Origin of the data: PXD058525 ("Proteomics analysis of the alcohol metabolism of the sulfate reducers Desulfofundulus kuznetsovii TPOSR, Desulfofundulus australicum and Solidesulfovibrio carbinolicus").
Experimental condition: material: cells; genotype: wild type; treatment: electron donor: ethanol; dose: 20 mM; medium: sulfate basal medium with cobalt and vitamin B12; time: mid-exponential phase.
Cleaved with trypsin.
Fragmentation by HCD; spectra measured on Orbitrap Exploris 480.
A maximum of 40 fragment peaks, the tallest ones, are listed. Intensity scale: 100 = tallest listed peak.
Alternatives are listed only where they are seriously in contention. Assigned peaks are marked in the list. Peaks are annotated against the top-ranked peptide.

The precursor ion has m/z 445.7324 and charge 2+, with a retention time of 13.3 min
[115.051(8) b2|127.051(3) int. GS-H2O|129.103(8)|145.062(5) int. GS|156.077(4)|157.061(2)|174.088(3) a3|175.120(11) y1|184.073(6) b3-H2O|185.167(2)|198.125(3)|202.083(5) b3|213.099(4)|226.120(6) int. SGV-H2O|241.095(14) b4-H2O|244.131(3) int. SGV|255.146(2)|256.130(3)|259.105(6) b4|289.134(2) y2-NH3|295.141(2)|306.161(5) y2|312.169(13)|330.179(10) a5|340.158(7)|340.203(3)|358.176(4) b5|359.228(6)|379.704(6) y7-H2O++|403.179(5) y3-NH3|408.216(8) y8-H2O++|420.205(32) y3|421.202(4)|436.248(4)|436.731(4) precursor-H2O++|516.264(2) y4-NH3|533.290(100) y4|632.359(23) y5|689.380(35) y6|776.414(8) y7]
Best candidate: GGSGVINMR [99%]
Chemical formula: C35H63N13O12S; Theoretical neutral mass: 889.4440 Da; Precursor error: +7.0 ppm; Backbone bonds with an ion: 7 of 8; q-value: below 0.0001